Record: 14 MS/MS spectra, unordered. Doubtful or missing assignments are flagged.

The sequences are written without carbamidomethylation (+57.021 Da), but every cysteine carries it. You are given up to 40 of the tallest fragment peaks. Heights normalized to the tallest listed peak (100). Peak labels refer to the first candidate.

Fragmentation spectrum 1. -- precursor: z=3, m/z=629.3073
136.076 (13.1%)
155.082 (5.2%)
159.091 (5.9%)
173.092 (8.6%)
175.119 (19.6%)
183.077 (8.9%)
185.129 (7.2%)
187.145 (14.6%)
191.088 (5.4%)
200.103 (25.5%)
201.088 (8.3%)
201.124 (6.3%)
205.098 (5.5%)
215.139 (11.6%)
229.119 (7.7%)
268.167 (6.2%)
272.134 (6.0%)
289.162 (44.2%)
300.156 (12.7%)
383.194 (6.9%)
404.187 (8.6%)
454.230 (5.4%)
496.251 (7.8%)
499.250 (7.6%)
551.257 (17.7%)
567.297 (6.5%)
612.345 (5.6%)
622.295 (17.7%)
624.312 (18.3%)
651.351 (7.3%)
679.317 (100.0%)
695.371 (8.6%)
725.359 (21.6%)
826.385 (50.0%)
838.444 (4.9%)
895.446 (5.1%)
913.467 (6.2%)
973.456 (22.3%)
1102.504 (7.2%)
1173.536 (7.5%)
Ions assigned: 155.082 is internal TA-H2O, 173.092 is internal TA, 175.119 is y1, 183.077 is b2-NH3, 185.129 is internal AL, 187.145 is internal LT-CO, 200.103 is b2, 201.088 is internal AE, 201.124 is internal ID-CO, 205.098 is internal FG, 215.139 is internal LT, 229.119 is internal ID, 272.134 is y2-NH3, 289.162 is y2, 300.156 is internal IDA, 404.187 is y3, 499.250 is b5, 551.257 is y4, 622.295 is y5, 679.317 is y6, 695.371 is b7-H2O, 826.385 is y7, 895.446 is b9-H2O, 913.467 is b9, 973.456 is y8, 1102.504 is y9, 1173.536 is y10
Likeliest peptide: AQIDALTAEFFGAFDNR [99%]
Elemental formula: C85H124N22O27; Bond coverage: 12 of 16; Precursor neutral mass: 1884.900 Da; Order not shown by the fragments: A1-Q2, I3-A5, L6-T7

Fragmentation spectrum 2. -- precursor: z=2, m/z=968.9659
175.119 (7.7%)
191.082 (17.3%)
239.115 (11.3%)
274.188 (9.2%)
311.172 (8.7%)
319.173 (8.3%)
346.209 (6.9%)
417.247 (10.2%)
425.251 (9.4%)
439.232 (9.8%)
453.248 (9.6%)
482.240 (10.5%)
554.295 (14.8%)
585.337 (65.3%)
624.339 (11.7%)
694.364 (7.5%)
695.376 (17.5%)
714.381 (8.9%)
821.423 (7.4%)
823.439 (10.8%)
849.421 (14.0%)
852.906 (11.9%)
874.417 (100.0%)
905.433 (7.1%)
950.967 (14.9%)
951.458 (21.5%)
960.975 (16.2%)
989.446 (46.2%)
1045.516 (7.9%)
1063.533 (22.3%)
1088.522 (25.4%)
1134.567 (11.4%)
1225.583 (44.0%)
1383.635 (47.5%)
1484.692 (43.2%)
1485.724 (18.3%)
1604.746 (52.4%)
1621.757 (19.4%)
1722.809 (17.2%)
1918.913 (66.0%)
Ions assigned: 175.119 is y1, 239.115 is internal TH, 319.173 is y3, 425.251 is a4, 453.248 is b4, 482.240 is y4, 554.295 is b5, 694.364 is b7-H2O, 849.421 is b8, 852.906 is y16-H2O++, 874.417 is y8, 989.446 is y9, 1045.516 is b10-H2O, 1063.533 is b10, 1088.522 is y10, 1134.567 is b11, 1225.583 is y11, 1383.635 is y13, 1484.692 is y14, 1604.746 is y15-NH3, 1621.757 is y15, 1722.809 is y16
Likeliest peptide: LTTHTGTHVDAPSHYGSR [99%]
Elemental formula: C82H125N27O28; Bond coverage: 12 of 17; Precursor neutral mass: 1935.917 Da; Order not shown by the fragments: L1-T2, G6-T7, P12-H14, G16-S17

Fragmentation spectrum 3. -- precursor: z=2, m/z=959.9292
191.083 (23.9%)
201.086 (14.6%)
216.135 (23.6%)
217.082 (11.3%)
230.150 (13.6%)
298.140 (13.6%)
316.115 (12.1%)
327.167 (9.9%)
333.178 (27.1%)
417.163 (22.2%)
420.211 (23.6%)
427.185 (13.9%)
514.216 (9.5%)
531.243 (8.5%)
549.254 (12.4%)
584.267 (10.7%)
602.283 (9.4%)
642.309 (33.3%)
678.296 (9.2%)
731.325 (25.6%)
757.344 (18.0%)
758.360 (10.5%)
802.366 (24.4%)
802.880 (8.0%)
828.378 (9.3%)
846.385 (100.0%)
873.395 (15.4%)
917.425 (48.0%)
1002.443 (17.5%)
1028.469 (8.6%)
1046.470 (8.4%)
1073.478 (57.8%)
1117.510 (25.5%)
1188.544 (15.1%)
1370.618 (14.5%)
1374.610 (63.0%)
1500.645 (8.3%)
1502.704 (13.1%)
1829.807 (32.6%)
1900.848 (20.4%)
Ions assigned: 201.086 is b2, 216.135 is internal SK, 217.082 is internal DT, 230.150 is internal TK, 298.140 is internal EAP, 316.115 is b3, 333.178 is y3, 417.163 is b4, 420.211 is y4, 427.185 is internal PAEE, 514.216 is internal PAEES, 531.243 is y5-H2O, 549.254 is y5, 584.267 is b6-H2O, 602.283 is b6, 642.309 is internal PAEESK, 678.296 is y6, 731.325 is b7, 802.366 is b8, 828.378 is y8-H2O, 846.385 is y8, 873.395 is b9, 917.425 is y9, 1002.443 is b10, 1046.470 is y10, 1073.478 is b11, 1117.510 is y11, 1188.544 is y12, 1370.618 is b14, 1374.610 is y14, 1502.704 is y15, 1829.807 is b18
Likeliest peptide: AEDTKGEAAEAPAEESKDA [99%]
Elemental formula: C77H123N21O36; Bond coverage: 15 of 18; Precursor neutral mass: 1917.844 Da; Order not shown by the fragments: A1-E2, P12-A13, K17-D18

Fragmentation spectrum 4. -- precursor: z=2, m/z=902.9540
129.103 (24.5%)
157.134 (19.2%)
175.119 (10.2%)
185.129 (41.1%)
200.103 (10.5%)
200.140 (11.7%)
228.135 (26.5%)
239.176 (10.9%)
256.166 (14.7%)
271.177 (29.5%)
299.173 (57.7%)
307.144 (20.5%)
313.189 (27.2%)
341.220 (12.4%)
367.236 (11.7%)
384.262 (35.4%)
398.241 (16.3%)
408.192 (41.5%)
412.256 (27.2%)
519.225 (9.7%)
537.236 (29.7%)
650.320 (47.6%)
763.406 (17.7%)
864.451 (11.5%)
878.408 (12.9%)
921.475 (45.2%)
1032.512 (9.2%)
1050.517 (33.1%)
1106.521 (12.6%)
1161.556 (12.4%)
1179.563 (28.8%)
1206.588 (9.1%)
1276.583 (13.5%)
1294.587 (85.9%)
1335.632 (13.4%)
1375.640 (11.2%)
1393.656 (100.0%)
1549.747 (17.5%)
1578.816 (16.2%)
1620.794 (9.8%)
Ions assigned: 129.103 is y1-H2O, 157.134 is a2, 185.129 is b2, 200.103 is internal AAG, 228.135 is internal AGV, 256.166 is b3, 299.173 is internal AAGV, 307.144 is y2, 313.189 is b4, 384.262 is a5, 408.192 is y3, 412.256 is b5, 519.225 is y4-H2O, 537.236 is y4, 650.320 is y5, 763.406 is y6, 864.451 is y7, 921.475 is y8, 1032.512 is y9-H2O, 1050.517 is y9, 1161.556 is y10-H2O, 1179.563 is y10, 1276.583 is y11-H2O, 1294.587 is y11, 1375.640 is y12-H2O, 1393.656 is y12, 1549.747 is y14, 1620.794 is y15
Likeliest peptide: IAAGVVDEEGTILETCK [99%]
Elemental formula: C76H129N19O29S; Bond coverage: 14 of 16; Precursor neutral mass: 1803.893 Da; Order not shown by the fragments: I1-A2, C16-K17

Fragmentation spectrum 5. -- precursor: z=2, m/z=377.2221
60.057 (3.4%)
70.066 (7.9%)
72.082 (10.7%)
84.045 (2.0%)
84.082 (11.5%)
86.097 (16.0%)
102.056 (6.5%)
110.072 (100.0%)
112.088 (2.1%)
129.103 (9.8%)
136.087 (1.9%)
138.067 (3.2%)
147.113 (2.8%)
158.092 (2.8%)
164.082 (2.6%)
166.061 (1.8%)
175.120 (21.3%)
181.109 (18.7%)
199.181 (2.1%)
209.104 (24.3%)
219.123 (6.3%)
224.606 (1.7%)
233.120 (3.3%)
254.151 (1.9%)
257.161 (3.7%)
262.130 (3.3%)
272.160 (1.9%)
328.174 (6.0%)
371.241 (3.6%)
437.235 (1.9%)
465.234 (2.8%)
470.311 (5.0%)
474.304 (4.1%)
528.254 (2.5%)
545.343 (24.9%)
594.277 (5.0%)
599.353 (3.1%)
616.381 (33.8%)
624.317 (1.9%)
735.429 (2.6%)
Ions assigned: 72.082 is imm. V, 86.097 is imm. L/I, 110.072 is imm. H, 112.088 is imm. R-NH3, 158.092 is y1-NH3, 175.120 is y1, 181.109 is a2, 209.104 is b2, 254.151 is internal ASL-H2O, 257.161 is y2-NH3, 262.130 is b3-H2O, 272.160 is internal ASL, 474.304 is y4, 545.343 is y5, 599.353 is y6-NH3, 616.381 is y6
Likeliest peptide: HAASLVR [98%]
Elemental formula: C32H56N12O9; Bond coverage: 4 of 6; Precursor neutral mass: 752.430 Da; Order not shown by the fragments: S4-V6

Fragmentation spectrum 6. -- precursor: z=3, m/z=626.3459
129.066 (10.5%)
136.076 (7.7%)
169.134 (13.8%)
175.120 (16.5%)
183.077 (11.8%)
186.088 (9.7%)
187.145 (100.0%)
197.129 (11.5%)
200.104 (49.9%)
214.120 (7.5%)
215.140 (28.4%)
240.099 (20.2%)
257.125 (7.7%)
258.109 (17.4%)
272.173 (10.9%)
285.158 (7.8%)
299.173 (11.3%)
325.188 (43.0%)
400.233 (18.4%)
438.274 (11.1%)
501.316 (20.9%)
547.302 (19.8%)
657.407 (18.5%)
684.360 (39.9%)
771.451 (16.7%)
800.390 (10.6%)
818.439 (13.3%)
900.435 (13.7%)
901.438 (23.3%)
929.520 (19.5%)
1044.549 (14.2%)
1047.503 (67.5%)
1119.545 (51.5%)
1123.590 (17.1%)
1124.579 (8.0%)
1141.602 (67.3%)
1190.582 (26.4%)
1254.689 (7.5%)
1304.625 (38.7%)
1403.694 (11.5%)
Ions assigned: 175.120 is y1, 183.077 is b2-NH3, 200.104 is b2, 285.158 is internal GVQ, 299.173 is b3, 325.188 is internal QVP, 438.274 is internal PVQL, 501.316 is y4, 657.407 is y6, 771.451 is y7, 929.520 is y9, 1044.549 is y10, 1123.590 is y11-H2O, 1124.579 is y11-NH3, 1141.602 is y11, 1254.689 is y12
Likeliest peptide: AQVPVQLPDGTNGVQVVR [99%]
Elemental formula: C81H137N25O26; Bond coverage: 10 of 17; Precursor neutral mass: 1876.016 Da; Order not shown by the fragments: A1-Q2, P4-Q6, G10-T11, G13-V14, Q15-V17

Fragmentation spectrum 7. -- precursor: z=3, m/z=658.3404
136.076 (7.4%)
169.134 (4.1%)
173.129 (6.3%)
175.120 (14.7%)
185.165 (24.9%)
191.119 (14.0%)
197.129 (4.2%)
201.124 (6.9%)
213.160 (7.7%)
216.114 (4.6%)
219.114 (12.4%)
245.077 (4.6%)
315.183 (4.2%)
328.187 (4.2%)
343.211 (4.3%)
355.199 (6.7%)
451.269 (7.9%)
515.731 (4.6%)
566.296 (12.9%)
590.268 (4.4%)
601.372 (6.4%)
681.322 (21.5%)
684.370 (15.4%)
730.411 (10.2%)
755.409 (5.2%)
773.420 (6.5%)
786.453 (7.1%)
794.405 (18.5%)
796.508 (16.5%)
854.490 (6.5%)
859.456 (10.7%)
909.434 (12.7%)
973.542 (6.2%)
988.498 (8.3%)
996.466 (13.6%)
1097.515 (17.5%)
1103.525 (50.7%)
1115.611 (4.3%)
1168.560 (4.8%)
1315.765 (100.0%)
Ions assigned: 175.120 is y1, 191.119 is a2, 219.114 is b2, 684.370 is y6, 755.409 is y7
Likeliest peptide: FAPHCPAGIGPLAPPDTVR [60%]; alternatively anything else [40%]
Precursor neutral mass: 1971.999 Da

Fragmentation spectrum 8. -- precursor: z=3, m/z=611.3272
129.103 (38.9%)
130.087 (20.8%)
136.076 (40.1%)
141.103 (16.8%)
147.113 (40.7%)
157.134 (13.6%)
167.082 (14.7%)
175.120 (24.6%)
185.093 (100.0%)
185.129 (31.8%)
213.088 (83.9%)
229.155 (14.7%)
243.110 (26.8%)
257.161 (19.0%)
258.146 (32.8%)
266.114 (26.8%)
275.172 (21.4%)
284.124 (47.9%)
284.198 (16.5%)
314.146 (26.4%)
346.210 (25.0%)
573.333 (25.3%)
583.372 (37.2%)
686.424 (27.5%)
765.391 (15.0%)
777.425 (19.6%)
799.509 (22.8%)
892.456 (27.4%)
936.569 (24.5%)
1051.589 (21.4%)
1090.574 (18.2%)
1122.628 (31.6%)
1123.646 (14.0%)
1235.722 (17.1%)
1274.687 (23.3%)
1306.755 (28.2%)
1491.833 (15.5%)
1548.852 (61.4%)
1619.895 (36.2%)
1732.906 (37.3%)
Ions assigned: 129.103 is y1-H2O, 130.087 is y1-NH3, 147.113 is y1, 157.134 is internal AL-CO, 185.093 is a2, 185.129 is internal AL, 213.088 is b2, 243.110 is internal GGQ, 257.161 is y2-H2O, 258.146 is y2-NH3, 266.114 is b3-H2O, 275.172 is y2, 284.124 is b3, 314.146 is internal AGGQ, 346.210 is y3, 573.333 is y5, 686.424 is y6, 799.509 is y7, 936.569 is y8, 1051.589 is y9, 1122.628 is y10, 1235.722 is y11, 1306.755 is y12, 1491.833 is y14, 1548.852 is y15, 1619.895 is y16
Likeliest peptide: DPAGGQALADHLLNLAQK [99%]
Elemental formula: C79H130N24O26; Bond coverage: 14 of 17; Precursor neutral mass: 1830.960 Da; Order not shown by the fragments: D1-P2, G5-Q6, N14-L15

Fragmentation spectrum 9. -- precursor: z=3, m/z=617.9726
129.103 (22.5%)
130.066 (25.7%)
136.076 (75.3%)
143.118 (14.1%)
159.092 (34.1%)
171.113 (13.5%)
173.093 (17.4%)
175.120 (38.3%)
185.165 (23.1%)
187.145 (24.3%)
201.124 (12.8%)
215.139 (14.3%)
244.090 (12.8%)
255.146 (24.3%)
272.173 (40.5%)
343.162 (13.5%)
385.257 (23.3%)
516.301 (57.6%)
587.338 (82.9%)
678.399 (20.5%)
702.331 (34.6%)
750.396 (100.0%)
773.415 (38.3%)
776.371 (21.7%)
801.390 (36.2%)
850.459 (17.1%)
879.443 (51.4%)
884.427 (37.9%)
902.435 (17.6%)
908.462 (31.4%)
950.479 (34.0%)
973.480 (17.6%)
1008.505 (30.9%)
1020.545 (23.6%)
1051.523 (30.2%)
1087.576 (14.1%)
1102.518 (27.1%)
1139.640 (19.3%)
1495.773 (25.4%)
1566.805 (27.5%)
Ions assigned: 136.076 is imm. Y, 159.092 is imm. W, 173.093 is internal TA, 175.120 is y1, 201.124 is internal VT, 255.146 is b3-H2O, 272.173 is y2, 385.257 is y3, 516.301 is y4, 587.338 is y5, 702.331 is b7, 750.396 is y6, 801.390 is b8, 879.443 is y7, 884.427 is b9-H2O, 902.435 is b9, 950.479 is y8, 973.480 is b10, 1051.523 is y9, 1102.518 is b11
Likeliest peptide: KGSGEGWVTAEYAMLPR [99%]
Elemental formula: C82H126N22O25S; Bond coverage: 10 of 16; Precursor neutral mass: 1850.896 Da; Order not shown by the fragments: K1-W7

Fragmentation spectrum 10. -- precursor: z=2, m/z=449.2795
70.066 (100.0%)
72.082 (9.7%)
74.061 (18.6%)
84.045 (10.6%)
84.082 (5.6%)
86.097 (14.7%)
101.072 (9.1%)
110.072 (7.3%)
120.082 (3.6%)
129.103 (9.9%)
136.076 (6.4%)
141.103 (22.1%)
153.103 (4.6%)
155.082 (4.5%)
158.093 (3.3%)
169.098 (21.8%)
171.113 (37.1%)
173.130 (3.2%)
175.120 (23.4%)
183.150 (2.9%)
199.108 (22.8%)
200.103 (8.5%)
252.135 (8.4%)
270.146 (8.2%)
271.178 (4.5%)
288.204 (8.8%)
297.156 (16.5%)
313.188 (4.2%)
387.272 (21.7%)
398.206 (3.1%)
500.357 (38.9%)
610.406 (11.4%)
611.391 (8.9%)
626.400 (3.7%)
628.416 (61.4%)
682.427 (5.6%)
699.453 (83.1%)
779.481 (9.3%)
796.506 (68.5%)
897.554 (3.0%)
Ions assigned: 70.066 is imm. P, 72.082 is imm. V, 74.061 is a1, 84.045 is imm. Q-NH3, 86.097 is imm. L/I, 101.072 is imm. Q, 141.103 is internal PA-CO, 158.093 is y1-NH3, 169.098 is internal PA, 171.113 is a2, 175.120 is y1, 199.108 is b2, 200.103 is internal AQ, 252.135 is b3-H2O, 270.146 is b3, 271.178 is y2-NH3, 288.204 is y2, 297.156 is internal PAQ, 313.188 is internal AQI, 387.272 is y3, 398.206 is b4, 500.357 is y4, 611.391 is y5-NH3, 628.416 is y5, 682.427 is y6-NH3, 699.453 is y6, 779.481 is y7-NH3, 796.506 is y7, 897.554 is precursor
Likeliest peptide: TPAQIVLR [99%]
Elemental formula: C40H72N12O11; Bond coverage: 7 of 7; Precursor neutral mass: 896.544 Da; Order not shown by the fragments: none

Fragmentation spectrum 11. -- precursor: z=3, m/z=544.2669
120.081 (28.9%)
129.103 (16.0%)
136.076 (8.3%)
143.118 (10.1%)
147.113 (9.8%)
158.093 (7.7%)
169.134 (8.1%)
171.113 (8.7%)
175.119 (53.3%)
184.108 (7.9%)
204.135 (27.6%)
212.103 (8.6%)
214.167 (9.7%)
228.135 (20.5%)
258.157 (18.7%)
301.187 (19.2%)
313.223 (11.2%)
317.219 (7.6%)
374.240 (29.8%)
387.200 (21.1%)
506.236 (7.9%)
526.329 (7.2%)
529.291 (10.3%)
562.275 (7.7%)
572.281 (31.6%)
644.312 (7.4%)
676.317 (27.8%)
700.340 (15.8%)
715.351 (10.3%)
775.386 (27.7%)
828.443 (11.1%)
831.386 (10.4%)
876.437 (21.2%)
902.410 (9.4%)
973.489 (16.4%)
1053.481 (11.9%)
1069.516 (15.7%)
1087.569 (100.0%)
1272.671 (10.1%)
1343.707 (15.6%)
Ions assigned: 158.093 is y1-NH3, 175.119 is y1, 387.200 is y3, 572.281 is y5, 700.340 is y6, 831.386 is y7, 902.410 is y8
Likeliest peptide: ADGSLATLAMQGQPDR [90%]
Elemental formula: C66H111N21O25S; Bond coverage: 6 of 15; Precursor neutral mass: 1629.779 Da; Order not shown by the fragments: A1-L8, G12-Q13, P14-D15

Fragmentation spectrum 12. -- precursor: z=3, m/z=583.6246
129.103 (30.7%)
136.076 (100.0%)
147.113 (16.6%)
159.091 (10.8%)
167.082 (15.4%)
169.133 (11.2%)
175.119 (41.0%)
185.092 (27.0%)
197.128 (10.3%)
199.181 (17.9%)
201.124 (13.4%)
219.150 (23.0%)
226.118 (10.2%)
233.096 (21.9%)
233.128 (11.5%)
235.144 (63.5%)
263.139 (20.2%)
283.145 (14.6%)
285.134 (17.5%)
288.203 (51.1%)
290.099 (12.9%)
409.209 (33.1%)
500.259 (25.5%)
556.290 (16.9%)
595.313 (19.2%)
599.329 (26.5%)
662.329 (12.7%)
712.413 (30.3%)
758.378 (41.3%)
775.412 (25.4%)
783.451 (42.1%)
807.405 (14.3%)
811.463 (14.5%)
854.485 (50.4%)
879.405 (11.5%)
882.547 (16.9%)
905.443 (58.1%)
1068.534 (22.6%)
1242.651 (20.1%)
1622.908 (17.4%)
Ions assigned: 175.119 is y1, 233.096 is a2, 290.099 is internal SSD, 500.259 is y4, 599.329 is y5, 712.413 is y6, 783.451 is y7, 854.485 is y8, 1242.651 is y12
Likeliest peptide: EMFVSSDVAALVSHTR [90%]
Elemental formula: C75H121N21O25S; Bond coverage: 7 of 15; Precursor neutral mass: 1747.852 Da; Order not shown by the fragments: E1-V4, S5-V8, S13-T15

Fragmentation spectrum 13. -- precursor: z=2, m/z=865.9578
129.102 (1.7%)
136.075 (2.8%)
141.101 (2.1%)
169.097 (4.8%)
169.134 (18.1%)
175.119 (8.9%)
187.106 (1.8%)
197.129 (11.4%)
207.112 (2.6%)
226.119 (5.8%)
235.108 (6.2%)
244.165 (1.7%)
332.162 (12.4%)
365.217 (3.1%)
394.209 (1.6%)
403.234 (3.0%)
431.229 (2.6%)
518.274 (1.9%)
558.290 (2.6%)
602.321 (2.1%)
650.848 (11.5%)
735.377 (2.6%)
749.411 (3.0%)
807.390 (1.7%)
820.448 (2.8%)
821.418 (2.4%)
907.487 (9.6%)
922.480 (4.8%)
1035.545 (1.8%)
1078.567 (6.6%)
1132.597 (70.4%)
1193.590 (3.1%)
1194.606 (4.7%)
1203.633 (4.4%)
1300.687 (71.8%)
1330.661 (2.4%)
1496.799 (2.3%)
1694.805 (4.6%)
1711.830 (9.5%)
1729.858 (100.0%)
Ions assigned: 136.075 is imm. Y, 141.101 is internal AP-CO, 169.097 is internal AP, 169.134 is internal PV-CO, 175.119 is y1, 197.129 is internal PV, 207.112 is a2, 226.119 is internal PQ, 235.108 is b2, 332.162 is b3, 365.217 is internal APVP, 394.209 is internal PAPQ, 403.234 is a4, 431.229 is b4, 518.274 is y10++, 558.290 is y11-NH3++, 602.321 is y12++, 650.848 is y13++, 749.411 is y7, 820.448 is y8, 907.487 is y9, 1035.545 is y10, 1132.597 is y11, 1203.633 is y12, 1300.687 is y13, 1496.799 is y15
Likeliest peptide: YAPVPAPQSATTSATLR [99%]
Elemental formula: C76H123N21O25; Bond coverage: 10 of 16; Precursor neutral mass: 1729.901 Da; Order not shown by the fragments: Y1-A2, T11-L16

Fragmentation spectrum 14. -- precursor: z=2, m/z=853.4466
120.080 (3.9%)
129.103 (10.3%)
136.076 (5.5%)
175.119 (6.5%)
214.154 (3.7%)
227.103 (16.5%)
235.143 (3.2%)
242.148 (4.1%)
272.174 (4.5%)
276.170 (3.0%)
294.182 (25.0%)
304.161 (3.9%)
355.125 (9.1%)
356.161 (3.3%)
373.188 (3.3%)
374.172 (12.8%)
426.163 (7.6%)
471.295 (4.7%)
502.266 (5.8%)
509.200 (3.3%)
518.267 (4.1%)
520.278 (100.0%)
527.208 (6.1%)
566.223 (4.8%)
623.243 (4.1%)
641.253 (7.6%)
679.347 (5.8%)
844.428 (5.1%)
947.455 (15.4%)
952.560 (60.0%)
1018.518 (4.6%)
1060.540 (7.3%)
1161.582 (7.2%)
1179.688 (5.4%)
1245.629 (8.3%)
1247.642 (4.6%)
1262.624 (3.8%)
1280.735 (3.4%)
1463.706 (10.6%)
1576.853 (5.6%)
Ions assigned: 175.119 is y1, 272.174 is y2, 355.125 is b4, 426.163 is b5, 509.200 is b6-H2O, 527.208 is b6, 566.223 is b7-H2O, 623.243 is b8-H2O, 641.253 is b8, 952.560 is y9, 1179.688 is y12, 1280.735 is y13, 1576.853 is y17-H2O
Likeliest peptide: (pyro)-QGDAATGGIPGPSTLKPR [90%]
Elemental formula: C73H120N22O25; Bond coverage: 7 of 17; Precursor neutral mass: 1704.879 Da; Order not shown by the fragments: Q1-A4, P10-K16

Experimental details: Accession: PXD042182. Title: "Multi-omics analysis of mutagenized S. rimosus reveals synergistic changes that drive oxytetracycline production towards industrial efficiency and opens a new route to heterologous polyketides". Sample source (organism): Streptomyces rimosus subsp. rimosus. enzyme=trypsin. The experiment used Q Exactive HF as its mass spectrometer. Fragment m/z values are singly charged equivalents where a charge could be assigned, and as recorded otherwise.